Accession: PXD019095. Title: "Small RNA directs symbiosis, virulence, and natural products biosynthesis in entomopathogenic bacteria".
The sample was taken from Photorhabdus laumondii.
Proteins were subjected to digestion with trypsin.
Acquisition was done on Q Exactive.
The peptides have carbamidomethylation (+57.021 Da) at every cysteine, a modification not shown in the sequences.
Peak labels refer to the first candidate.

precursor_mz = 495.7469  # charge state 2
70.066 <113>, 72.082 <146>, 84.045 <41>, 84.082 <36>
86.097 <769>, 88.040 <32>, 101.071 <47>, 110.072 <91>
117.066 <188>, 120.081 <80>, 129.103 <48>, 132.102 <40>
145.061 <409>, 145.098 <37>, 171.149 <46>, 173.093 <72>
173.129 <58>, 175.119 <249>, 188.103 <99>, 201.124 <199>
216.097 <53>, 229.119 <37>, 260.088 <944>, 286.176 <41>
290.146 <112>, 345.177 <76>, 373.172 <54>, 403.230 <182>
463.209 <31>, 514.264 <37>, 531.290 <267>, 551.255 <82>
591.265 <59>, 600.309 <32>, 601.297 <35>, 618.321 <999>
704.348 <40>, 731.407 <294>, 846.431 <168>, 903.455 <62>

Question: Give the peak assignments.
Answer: immonium Q-NH3 (84.045), immonium L/I (86.097), immonium D (88.040), immonium Q (101.071), a2 (117.066), b2 (145.061), internal LS-CO (173.129), y1 (175.119), internal SQ-CO (188.103), internal LS (201.124), internal SQ (216.097), internal DL (229.119), b3 (260.088), y2 (290.146), a4 (345.177), b4 (373.172), y3 (403.230), y4-NH3 (514.264), y4 (531.290), y5-H2O (600.309), y5-NH3 (601.297), y5 (618.321), y6 (731.407), y7 (846.431), y8 (903.455)

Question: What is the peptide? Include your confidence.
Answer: SGDLSQLDR
Certainty: firm
Lower-ranked matches: nothing close

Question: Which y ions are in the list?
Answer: y1, y2, y3, y4, y5, y6, y7 and y8.

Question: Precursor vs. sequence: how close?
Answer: The deviation from the calculated m/z of 495.7462 is +1.5 ppm.